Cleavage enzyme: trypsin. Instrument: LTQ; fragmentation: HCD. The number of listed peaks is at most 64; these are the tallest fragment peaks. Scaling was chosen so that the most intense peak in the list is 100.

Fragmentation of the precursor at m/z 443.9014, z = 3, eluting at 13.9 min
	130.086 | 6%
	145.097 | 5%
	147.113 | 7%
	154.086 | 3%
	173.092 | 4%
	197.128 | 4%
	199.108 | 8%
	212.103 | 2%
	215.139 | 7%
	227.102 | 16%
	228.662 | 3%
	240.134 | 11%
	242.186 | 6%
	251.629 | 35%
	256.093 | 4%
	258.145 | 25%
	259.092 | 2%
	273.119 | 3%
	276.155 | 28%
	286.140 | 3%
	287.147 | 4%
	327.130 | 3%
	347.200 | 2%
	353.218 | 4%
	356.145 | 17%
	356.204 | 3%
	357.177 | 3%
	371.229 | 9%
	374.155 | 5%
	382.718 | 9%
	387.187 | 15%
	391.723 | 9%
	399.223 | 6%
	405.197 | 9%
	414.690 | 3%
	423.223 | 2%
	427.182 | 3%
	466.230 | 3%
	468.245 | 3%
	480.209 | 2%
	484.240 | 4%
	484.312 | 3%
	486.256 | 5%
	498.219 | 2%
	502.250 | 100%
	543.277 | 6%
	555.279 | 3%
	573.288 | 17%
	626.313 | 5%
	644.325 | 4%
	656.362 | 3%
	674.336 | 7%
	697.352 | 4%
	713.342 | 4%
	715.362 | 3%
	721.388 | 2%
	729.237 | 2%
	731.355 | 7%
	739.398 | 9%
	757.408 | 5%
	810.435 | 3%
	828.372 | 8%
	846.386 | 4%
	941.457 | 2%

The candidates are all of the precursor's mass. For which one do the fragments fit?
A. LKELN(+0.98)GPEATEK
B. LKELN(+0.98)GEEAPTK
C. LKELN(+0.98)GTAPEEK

Chosen: C (LKELN(+0.98)GTAPEEK).

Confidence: confident, 99%
Matched peaks: y1 = 147.11; y2 = 276.16; y3 = 405.20; y4 = 502.25; y4++ = 251.63; y5 = 573.29; y5++ = 287.15; y6 = 674.34; y7 = 731.36; y8 = 846.39; b2 = 242.19; b3 = 371.23; b4 = 484.31; b6 = 656.36; b7 = 757.41; y1-NH3 = 130.09; y2-H2O = 258.15; y3-H2O = 387.19; y4-H2O = 484.24; y5-H2O = 555.28; y7-H2O = 713.34; y7-H2O++ = 357.18; y8-H2O = 828.37; y8-H2O++ = 414.69; y9-H2O = 941.46; b3-H2O = 353.22; b7-H2O = 739.40; b8-H2O = 810.44; int TA-CO = 145.10; int TA = 173.09; int PE-CO = 199.11; int PE = 227.10; int EE = 259.09; int LN(+0.98)G = 286.14; int PEE = 356.15; int APEE = 427.18; int KELN(+0.98) = 486.26